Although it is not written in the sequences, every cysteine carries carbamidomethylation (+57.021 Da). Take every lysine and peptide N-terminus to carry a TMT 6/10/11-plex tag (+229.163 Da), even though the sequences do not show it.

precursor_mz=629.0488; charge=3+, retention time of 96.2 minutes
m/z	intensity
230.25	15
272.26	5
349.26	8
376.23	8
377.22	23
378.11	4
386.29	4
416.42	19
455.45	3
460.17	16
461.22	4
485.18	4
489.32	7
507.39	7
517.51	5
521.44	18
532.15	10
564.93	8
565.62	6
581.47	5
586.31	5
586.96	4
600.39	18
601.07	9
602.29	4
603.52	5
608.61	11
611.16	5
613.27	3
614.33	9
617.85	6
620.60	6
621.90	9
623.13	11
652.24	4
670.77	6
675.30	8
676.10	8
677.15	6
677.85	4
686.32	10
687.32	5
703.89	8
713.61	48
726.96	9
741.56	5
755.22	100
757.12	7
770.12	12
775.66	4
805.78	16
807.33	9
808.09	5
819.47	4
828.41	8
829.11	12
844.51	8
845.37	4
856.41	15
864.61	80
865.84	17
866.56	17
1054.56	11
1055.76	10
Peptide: FPKPLSAPELATR, probability 0.99
Modifications: only the fixed ones | Monoisotopic mass: 1884.1239 Da | Cleavages seen: 9 of 12 | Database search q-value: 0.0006 | Taxon: Paratrimastix pyriformis | Precursor neutral mass: 1884.125 Da | Order not fixed by the main ion series: P2-K3, P4-L5, P8-E9
Assignments:
230.25	15	none
272.26	5	none
349.26	8	a1
376.23	8	none
377.22	23	b1
378.11	4	b1 M+1
386.29	4	none
416.42	19	b3^2
455.45	3	none
460.17	16	y4
461.22	4	y4 M+1
485.18	4	none
489.32	7	none
507.39	7	none
517.51	5	none
521.44	18	b5^2
532.15	10	none
564.93	8	b6^2
565.62	6	none
581.47	5	none
586.31	5	none
586.96	4	none
600.39	18	b7^2
601.07	9	none
602.29	4	none
603.52	5	none
608.61	11	none
611.16	5	none
613.27	3	none
614.33	9	none
617.85	6	none
620.60	6	none
621.90	9	none
623.13	11	prec-H2O^3
652.24	4	none
670.77	6	none
675.30	8	none
676.10	8	none
677.15	6	none
677.85	4	none
686.32	10	y6
687.32	5	y6 M+1
703.89	8	none
713.61	48	b9^2
726.96	9	none
741.56	5	none
755.22	100	y12^2
757.12	7	none
770.12	12	b10^2
775.66	4	none
805.78	16	b11^2
807.33	9	none
808.09	5	none
819.47	4	none
828.41	8	none
829.11	12	none
844.51	8	y8
845.37	4	y8 M+1
856.41	15	b12^2
864.61	80	none
865.84	17	none
866.56	17	none
1054.56	11	y10
1055.76	10	none

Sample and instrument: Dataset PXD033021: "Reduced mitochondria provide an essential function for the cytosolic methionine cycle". Derived from Paratrimastix pyriformis. Conditions of this sample: material: cells; tmt channels: differential centrifugation subcellular fractions (LOPIT). Digestion protease: trypsin. The instrument was Orbitrap Fusion, and the fragmentation method was CID. MS2 resolution: low (0.5 m/z tolerance).